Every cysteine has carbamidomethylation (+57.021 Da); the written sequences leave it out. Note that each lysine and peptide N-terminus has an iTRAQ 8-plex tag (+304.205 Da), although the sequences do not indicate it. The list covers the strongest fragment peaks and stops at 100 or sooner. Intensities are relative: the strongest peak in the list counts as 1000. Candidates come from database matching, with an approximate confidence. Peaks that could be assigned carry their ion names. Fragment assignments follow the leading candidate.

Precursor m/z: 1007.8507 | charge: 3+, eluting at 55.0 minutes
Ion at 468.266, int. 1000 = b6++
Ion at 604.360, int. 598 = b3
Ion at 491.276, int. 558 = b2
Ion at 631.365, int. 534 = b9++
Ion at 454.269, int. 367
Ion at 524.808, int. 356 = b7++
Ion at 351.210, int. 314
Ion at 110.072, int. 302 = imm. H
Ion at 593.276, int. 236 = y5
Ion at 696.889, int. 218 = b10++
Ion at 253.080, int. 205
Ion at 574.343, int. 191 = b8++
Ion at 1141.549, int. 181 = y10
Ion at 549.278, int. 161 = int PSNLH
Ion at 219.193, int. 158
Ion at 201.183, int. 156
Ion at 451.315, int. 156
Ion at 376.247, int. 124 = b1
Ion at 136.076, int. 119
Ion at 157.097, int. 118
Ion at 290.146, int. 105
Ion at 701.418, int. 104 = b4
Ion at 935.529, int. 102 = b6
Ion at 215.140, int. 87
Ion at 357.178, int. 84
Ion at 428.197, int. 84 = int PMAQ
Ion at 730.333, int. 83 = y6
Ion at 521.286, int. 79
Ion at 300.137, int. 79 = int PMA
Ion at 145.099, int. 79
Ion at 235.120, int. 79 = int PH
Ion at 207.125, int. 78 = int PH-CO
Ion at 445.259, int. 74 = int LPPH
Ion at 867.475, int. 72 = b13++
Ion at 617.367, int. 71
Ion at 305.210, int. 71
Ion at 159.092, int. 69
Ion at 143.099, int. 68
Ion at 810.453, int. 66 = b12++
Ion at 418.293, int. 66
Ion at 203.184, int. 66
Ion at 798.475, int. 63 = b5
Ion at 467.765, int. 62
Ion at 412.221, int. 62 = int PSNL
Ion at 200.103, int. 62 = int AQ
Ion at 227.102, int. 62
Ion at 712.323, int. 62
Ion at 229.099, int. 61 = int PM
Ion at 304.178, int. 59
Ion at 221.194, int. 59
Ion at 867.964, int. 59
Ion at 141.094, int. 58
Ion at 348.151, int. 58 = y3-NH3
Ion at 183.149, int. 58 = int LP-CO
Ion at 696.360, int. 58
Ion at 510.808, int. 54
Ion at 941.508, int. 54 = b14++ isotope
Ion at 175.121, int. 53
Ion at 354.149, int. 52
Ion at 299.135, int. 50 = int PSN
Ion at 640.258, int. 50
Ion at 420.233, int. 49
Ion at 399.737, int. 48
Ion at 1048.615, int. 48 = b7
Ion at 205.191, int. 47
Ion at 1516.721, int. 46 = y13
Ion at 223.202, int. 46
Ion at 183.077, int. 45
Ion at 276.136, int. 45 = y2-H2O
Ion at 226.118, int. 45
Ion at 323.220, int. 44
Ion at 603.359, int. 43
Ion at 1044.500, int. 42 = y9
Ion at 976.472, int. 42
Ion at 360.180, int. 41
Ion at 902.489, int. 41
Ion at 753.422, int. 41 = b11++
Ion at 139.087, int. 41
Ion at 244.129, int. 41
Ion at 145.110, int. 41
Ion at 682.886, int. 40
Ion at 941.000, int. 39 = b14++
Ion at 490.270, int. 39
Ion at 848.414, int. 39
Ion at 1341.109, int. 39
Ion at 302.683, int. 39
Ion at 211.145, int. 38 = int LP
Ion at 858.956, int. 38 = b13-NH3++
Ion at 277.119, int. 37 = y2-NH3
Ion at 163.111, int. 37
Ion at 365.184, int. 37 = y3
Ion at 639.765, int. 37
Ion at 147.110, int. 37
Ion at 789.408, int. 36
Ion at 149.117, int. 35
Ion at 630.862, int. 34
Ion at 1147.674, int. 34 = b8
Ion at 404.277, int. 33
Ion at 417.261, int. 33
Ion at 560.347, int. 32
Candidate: ADLPPHIVNMLNNFPSNLHPMAQF (prob. 99%)
Modifications: only the fixed ones
Precursor error: -0.2 ppm
Bond coverage: 18 of 23
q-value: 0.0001
Protein match: Citrate synthase (C7M84_012693, A0A423SYM7)
Location: 149-172
Protein's organism: Penaeus vannamei
Precursor neutral mass: 3020.530 Da
Specificity: one end was not made by the enzyme

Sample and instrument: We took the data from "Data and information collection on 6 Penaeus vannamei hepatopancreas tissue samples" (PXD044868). Taxon: Penaeus vannamei. Sample conditions: material: hepatopancreas; treatment: white spot syndrome virus infection; time: 12 h post infection. Protease for the digest: trypsin. Instrument = Q Exactive HF.